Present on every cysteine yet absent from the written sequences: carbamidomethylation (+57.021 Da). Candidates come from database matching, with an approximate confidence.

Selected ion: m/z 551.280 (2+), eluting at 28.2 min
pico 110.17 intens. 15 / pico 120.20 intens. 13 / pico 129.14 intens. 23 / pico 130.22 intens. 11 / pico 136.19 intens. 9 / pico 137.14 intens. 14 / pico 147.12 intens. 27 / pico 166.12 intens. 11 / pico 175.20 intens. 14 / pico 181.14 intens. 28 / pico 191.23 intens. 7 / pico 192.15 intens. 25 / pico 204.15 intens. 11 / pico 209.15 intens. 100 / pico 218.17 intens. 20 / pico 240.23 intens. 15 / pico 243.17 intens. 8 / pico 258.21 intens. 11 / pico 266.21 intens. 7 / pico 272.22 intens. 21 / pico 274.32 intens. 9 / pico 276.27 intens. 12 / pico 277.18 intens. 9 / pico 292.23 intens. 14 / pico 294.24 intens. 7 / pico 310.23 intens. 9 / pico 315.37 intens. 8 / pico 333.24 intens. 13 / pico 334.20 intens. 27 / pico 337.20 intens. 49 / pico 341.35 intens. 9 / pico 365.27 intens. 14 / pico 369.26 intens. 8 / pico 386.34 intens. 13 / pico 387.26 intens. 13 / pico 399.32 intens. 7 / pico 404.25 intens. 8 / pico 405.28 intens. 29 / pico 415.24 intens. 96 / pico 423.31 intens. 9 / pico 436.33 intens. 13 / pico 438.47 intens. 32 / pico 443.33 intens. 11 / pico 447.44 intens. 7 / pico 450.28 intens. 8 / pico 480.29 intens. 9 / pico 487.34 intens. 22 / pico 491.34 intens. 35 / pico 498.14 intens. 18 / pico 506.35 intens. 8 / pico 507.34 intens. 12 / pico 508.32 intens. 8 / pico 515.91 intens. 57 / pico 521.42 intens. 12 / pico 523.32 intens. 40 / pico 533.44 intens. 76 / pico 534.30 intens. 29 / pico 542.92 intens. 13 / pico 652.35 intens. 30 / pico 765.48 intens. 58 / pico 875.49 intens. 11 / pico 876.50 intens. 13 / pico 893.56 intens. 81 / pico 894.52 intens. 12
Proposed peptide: AHQIEHNPR, probability 99%
Modified residues: none
Chemical formula: C46H72N18O14
Monoisotopic mass: 1100.5475 Da
Bond coverage: 8 of 8
Order taken from the database: none
Fragment matches:
b2: 209.15
y7: 893.56
y6: 765.48
y8^2: 515.91
b3: 337.20
y4: 523.32
y5: 652.35
a2: 181.14
y2: 272.22
immonium H: 110.17
y1: 175.20
y3: 386.34
y7-NH3: 876.50
y7+i: 894.52
y7-H2O: 875.49
b4: 450.28
y3-NH3: 369.26
y4-NH3: 506.35
b2-H2O: 191.23
y7^2: 447.44

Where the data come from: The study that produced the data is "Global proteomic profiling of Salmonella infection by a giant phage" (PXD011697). Experimental condition: organism: Salmonella enterica serovar Typhimurium; material: cells; medium: M9CA medium with glucose. Proteins were digested with trypsin. Instrument = Orbitrap Fusion Lumos. Fragment m/z values are accurate only to about 0.5.